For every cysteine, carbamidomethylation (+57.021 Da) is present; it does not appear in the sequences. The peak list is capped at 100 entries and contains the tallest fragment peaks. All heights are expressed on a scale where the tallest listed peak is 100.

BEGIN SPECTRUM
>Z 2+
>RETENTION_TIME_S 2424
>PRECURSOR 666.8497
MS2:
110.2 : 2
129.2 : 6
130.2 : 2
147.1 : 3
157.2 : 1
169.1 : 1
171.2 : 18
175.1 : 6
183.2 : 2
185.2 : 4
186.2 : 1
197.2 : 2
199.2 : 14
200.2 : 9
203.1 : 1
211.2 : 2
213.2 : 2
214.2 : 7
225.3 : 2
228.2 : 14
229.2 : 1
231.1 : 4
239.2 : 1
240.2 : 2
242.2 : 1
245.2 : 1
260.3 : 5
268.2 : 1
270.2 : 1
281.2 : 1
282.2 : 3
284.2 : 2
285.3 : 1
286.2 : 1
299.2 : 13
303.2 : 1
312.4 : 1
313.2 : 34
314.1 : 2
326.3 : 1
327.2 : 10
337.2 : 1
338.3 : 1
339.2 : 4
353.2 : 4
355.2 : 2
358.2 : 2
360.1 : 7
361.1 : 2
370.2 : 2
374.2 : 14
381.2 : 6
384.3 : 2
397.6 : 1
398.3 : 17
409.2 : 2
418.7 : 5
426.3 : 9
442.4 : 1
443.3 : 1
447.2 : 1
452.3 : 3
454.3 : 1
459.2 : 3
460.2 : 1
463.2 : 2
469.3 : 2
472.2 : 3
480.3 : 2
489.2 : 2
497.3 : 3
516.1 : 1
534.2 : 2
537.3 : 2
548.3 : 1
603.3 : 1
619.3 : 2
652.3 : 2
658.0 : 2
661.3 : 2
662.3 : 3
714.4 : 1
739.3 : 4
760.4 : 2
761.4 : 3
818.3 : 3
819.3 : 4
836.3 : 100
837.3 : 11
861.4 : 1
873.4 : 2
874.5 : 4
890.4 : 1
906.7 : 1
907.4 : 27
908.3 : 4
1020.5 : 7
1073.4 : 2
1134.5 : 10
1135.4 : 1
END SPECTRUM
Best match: VVNLAPSYDAQR [very high, 99%]
Elemental formula: C58H93N17O19
Error: +1.1 ppm
Intensity explained: 60%
Bonds covered: 7 of 11
Protein match: Uncharacterized protein (SPN3US_0056, G5DEE9)
Neutral mass: 1331.685 Da
Labelled peaks: 175.1 y1, 374.2 y3, 739.3 y6, 836.3 y7, 418.7 y7²⁺, 907.4 y8, 1020.5 y9, 1134.5 y10, 199.2 b2, 313.2 b3, 426.3 b4, 497.3 b5, 472.2 y4-NH3, 818.3 y7-H2O, 819.3 y7-NH3, 171.2 a2, 398.3 a4, 469.3 a5, 658.0 precursor-H2O²⁺, 837.3 y7 13C, 908.3 y8 13C, 1135.4 y10 13C

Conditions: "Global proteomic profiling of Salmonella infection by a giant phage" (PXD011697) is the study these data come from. Organism of origin: Salmonella phage SPN3US. Conditions of this sample: material: cells; medium: M9CA medium with glucose. Protease for the digest: trypsin. The spectra were recorded on Orbitrap Fusion Lumos. Fragments were measured at unit resolution, so match them within 0.5 m/z.